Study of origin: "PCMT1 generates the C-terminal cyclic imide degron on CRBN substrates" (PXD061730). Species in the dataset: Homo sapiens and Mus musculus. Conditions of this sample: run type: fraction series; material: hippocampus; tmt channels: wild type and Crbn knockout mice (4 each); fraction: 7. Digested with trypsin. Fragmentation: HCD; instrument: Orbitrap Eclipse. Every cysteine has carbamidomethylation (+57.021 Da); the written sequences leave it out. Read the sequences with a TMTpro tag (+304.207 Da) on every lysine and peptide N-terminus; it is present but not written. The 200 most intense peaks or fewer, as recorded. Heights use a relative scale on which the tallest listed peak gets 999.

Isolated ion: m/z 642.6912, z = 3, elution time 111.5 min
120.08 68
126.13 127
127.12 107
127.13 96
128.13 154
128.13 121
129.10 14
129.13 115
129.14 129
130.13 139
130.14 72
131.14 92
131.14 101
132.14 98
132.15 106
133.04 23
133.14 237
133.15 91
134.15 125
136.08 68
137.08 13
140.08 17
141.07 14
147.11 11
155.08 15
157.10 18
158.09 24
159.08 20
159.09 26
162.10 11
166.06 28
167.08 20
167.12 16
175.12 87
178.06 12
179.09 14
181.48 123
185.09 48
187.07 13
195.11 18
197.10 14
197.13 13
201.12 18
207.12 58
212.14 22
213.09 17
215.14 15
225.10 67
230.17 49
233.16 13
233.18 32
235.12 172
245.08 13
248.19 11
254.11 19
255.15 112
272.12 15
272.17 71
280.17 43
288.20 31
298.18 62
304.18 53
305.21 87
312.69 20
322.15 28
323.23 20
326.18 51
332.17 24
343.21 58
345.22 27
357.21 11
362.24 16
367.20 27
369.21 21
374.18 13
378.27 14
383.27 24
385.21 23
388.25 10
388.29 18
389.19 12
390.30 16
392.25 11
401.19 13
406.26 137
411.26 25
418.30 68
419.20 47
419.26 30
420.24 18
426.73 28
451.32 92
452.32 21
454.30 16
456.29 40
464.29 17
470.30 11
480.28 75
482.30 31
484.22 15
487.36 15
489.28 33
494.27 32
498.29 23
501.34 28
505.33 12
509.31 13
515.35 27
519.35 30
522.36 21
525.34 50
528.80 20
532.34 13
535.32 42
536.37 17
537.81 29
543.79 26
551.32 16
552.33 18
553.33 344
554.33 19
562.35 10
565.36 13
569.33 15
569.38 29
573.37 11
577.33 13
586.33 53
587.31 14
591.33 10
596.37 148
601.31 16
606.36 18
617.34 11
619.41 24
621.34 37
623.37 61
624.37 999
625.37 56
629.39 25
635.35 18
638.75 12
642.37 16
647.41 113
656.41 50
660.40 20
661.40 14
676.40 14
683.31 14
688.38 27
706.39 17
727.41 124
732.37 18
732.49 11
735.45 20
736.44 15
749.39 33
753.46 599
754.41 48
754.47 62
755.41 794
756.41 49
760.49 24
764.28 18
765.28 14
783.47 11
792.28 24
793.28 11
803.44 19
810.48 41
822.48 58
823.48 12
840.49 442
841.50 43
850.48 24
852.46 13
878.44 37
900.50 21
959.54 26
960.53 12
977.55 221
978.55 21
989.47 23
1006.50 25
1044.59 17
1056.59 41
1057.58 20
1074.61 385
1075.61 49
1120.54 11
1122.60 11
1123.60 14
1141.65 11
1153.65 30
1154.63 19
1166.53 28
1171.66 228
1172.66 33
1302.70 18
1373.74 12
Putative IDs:
  TFAMPPHSPSLIAPR (confidence 99%)
Chemical formula: C82[13C]7H141N21[15N]2O22S
Calculated mass: 1925.0518 Da
Precursor error: -0.0 ppm
Backbone bonds with an ion: 14 of 14
Protein match: Intercellular adhesion molecule 5 (Icam5, Q60625)
Stretches of unproven order: none
Fragment assignments: y(1) 175.12, y(2) 272.17, y(3) 343.21, y(4) 456.29, y(5) 569.38, y(6) 656.41, y(7) 753.46, y(8) 840.49, y(9) 977.55, y(9)^2 489.28, y(10) 1074.61, y(10)^2 537.81, y(11) 1171.66, y(11)^2 586.33, y(12) 1302.70, y(13) 1373.74, b(1) 406.26, b(2) 553.33, b(3) 624.37, b(4) 755.41, b(5) 852.46, b(7)^2 543.79, b(8)^2 587.31, y(1)-17 158.09, y(2)-17 255.15, y(3)-17 326.18, y(7)-18 735.45, y(7)-17 736.44, y(8)-18 822.48, y(9)-18 959.54, y(9)-17 960.53, y(9)-18^2 480.28, y(10)-18 1056.59, y(10)-17 1057.58, y(10)-18^2 528.80, y(11)-18 1153.65, y(11)-17 1154.63, y(11)-18^2 577.33, b(2)-18 535.32, b(3)-18 606.36, a(1) 378.27, a(2) 525.34, a(3) 596.37, a(4) 727.41, internal SP-28 157.10, internal SP-18 167.08, internal PP-28 167.12, internal SP 185.09, internal PP 195.11, internal HS-28 197.10, internal SL 201.12, internal PH-28 207.12, internal HS 225.10, internal PH 235.12, internal SPS-18 254.11, internal SPS 272.12, internal PSL-18 280.17, internal PSL 298.18, internal PHS 322.15, internal PPH 332.17, internal SPSL 385.21, internal PSLI 411.26, internal PPHS 419.20, internal PSLIA 482.30, Imm-F 120.08, tag ion 305.21, reporter 126.13, reporter 127.12, reporter 127.13, reporter 128.13, reporter 128.13, reporter 129.13, reporter 129.14, reporter 130.13, reporter 130.14, reporter 131.14, reporter 131.14, reporter 132.14, reporter 132.15, reporter 133.14, reporter 133.15, reporter 134.15, b(2) 13C 554.33, b(3) 13C 625.37, y(7) 13C 754.47, b(4) 13C 756.41, y(8)-18 13C 823.48, y(8) 13C 841.50, y(9) 13C 978.55, y(10) 13C 1075.61, y(11) 13C 1172.66